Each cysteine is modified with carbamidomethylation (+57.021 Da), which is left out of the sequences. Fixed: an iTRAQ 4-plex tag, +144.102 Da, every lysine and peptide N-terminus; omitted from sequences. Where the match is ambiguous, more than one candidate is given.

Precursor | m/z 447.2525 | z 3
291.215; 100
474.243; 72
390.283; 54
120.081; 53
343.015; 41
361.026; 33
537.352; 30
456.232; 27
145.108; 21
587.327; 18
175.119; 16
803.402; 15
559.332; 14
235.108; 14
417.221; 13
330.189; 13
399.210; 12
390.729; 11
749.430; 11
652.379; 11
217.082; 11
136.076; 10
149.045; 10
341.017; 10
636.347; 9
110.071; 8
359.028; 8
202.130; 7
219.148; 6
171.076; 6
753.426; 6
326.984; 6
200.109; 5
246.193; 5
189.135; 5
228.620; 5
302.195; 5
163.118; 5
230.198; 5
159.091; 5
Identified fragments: 291.215 (y1), 390.283 (y2), 537.352 (y3), 652.379 (y4), 753.426 (y5), 202.130 (b1), 330.189 (b2), 417.221 (b3), 474.243 (b4), 587.327 (b5), 803.402 (b7), 399.210 (b3-H2O), 456.232 (b4-H2O), 302.195 (a2), 559.332 (a5), 217.082 (internal TD), 120.081 (imm(F)), 145.108 (tag ion)
Likeliest peptide: GQSGITDFVK (prob. 99%)
Modified residues: only the fixed ones; Chemical formula: C54[13C]6H98N14[15N]2O18; Calculated monoisotopic mass: 1338.7387 Da; Backbone bonds with an ion: 9 of 9; Species: Mus musculus; Cleavage: one end was not made by the enzyme; Stretches of unproven order: none

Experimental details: Source organism: Mus musculus. Digestion was done with trypsin. MS/MS acquired on Q Exactive.